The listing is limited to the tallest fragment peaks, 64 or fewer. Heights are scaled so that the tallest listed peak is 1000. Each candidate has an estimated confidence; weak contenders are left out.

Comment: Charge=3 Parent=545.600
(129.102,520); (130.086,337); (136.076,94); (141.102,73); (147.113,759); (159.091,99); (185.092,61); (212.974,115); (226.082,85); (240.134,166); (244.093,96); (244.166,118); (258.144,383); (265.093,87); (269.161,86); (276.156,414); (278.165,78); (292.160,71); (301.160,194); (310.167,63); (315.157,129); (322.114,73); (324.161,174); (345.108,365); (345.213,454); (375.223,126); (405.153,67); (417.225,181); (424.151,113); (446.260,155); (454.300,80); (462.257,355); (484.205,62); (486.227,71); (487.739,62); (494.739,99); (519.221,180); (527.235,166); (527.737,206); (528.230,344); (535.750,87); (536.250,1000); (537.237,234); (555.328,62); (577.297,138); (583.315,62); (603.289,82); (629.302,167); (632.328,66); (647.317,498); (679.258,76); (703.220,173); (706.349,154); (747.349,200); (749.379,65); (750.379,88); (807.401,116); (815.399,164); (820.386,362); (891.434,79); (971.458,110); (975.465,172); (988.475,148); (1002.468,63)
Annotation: y1 +K 147.113 | y3 +PT 345.213 | y4 +T 446.260 | y5 +M 577.297 | y6 +E 706.349 | y7 +N 820.386 | y8 +A 891.434 | y9 +P 988.475 | y9(2+) 494.739 | b3 +RLM[Oxidation] 417.225 | b5 +ET 647.317 | b5(2+) 324.161 | b7 +PA 815.399 | y1-18 129.102 | y1-17 130.086 | y9-17 971.458 | y9-17(2+) 486.227 | b5-64 583.315 | b5-18 629.302 | b5-18(2+) 315.157
Ranking: {"RLM[Oxidation]ETPANEMTPTK": "confident"}
PTMs: oxidation on M3 | Elemental formula: C67H115N19O24S2 | Monoisotopic mass: 1633.7804 Da | Intensity explained: 41% | Bond coverage: 9 of 13 | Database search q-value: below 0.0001 | Source protein: Cytosol aminopeptidase (LAP3, P00727) | Taxon: Bos taurus

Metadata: The sample derives from Bos taurus. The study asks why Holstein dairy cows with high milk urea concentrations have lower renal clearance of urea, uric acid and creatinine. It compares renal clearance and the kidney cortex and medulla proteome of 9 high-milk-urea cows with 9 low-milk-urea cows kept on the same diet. Conditions of this sample: strain: German Holstein; material: kidney cortex and medulla; medium: total mixed ration, 15% crude protein. Protease: trypsin. The instrument in this experiment was Q Exactive HF.